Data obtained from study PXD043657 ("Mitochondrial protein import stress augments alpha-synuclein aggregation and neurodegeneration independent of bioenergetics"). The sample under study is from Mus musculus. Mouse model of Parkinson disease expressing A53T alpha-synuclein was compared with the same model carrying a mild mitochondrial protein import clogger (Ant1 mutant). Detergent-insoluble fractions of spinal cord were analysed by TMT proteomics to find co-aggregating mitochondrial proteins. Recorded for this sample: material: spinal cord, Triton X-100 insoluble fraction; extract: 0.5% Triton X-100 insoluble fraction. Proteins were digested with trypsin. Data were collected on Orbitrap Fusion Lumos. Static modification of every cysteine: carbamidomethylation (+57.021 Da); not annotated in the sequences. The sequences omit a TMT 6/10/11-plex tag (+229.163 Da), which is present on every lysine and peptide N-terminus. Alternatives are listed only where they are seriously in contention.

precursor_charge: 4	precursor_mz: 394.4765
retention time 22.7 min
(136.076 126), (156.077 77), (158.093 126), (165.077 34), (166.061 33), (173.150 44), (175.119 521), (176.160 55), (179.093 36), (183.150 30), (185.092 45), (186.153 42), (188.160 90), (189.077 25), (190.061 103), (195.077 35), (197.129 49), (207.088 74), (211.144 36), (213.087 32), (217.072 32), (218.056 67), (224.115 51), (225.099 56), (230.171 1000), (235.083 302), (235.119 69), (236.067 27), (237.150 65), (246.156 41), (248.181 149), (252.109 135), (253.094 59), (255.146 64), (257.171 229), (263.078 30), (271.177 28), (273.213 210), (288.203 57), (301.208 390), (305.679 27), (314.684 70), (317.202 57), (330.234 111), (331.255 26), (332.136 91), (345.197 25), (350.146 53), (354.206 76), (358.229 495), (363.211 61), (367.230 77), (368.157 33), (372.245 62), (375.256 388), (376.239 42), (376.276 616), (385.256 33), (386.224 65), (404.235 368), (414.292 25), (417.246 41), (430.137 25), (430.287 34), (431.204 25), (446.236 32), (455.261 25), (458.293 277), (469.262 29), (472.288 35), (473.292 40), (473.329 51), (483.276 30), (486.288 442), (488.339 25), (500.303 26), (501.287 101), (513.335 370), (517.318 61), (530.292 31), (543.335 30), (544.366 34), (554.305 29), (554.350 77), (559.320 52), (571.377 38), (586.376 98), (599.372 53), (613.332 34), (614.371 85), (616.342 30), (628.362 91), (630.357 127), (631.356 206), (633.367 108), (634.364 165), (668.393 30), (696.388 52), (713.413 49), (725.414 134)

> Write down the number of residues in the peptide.
Its length is 10 residues.

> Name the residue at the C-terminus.
K = lysine.

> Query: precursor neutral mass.
1573.877 Da. Working: subtract the proton mass 1.00728 from the m/z, then multiply by 4.

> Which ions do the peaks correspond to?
{"376.28": "y_1", "513.34": "y_2", "257.17": "y_2++", "628.36": "y_3", "314.68": "y_3++", "725.41": "y_4", "363.21": "y_4++", "301.21": "b_1", "358.23": "b_2", "486.29": "b_3", "599.37": "b_4", "713.41": "b_5", "305.68": "y_3-H2O++", "354.21": "y_4-H2O++", "469.26": "b_3-NH3", "696.39": "b_5-NH3", "273.21": "a_1", "330.23": "a_2", "458.29": "a_3", "571.38": "a_4", "350.15": "internal-HPD", "230.17": "cleaved tag"}

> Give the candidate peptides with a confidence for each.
{"AGQINHPDHK": "99%"}

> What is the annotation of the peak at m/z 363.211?
The ion observed at m/z 363.211 is y_4++. It represents the last 4 residues (PDHK), charge 2+.

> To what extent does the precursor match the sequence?
The computed m/z is 394.4755; the error is therefore +2.4 ppm.

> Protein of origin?
N-terminal kinase-like protein (Scyl1, Q9EQC5), residues 674 to 683.

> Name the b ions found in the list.
b1, b2, b3, b4 and b5.